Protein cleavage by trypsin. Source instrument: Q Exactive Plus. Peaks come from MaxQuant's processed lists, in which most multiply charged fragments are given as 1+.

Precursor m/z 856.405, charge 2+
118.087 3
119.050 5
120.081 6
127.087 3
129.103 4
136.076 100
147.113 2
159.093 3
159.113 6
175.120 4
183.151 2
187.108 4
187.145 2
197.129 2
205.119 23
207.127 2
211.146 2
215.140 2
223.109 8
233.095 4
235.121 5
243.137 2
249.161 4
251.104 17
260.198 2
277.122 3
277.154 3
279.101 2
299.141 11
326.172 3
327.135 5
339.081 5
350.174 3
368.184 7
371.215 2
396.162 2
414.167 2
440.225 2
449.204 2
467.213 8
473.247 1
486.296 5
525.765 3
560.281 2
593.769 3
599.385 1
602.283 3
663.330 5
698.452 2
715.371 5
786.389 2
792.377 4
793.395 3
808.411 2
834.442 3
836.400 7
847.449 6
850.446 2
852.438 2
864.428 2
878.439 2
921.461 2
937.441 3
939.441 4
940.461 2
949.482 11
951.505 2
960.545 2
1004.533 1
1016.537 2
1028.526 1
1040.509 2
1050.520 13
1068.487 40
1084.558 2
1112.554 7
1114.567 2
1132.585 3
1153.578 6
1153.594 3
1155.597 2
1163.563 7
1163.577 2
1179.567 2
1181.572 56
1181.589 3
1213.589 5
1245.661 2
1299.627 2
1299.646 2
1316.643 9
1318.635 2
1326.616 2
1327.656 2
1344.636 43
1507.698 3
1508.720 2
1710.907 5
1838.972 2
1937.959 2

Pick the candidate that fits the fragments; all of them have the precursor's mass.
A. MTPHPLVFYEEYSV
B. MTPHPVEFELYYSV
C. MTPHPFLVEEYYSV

The answer is B, MTPHPVEFELYYSV.

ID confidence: 99%
Assignments:
118.087 → y1 +V
205.119 → y2 +S
368.184 → y3 +Y
233.095 → b2 +MT
467.213 → b4 +PH
663.330 → b6 +PV
792.377 → b7 +E
939.441 → b8 +F
1068.487 → b9 +E
1181.572 → b10 +L
1344.636 → b11 +Y
1507.698 → b12 +Y
187.108 → y2-H2O
350.174 → y3-H2O
449.204 → b4-H2O
1163.563 → b10-H2O
1326.616 → b11-H2O
1153.578 → a10
1316.643 → a11
197.129 → int PV
207.127 → int PH-CO
215.140 → int EL-CO
223.109 → int YS-CO
235.121 → int PH
243.137 → int EL
249.161 → int LY-CO
251.104 → int YS
277.122 → int EF
277.154 → int LY
299.141 → int YY-CO
326.172 → int PVE
327.135 → int YY
414.167 → int YYS
602.283 → int PVEFE
715.371 → int PVEFEL
120.081 → immonium F
136.076 → immonium Y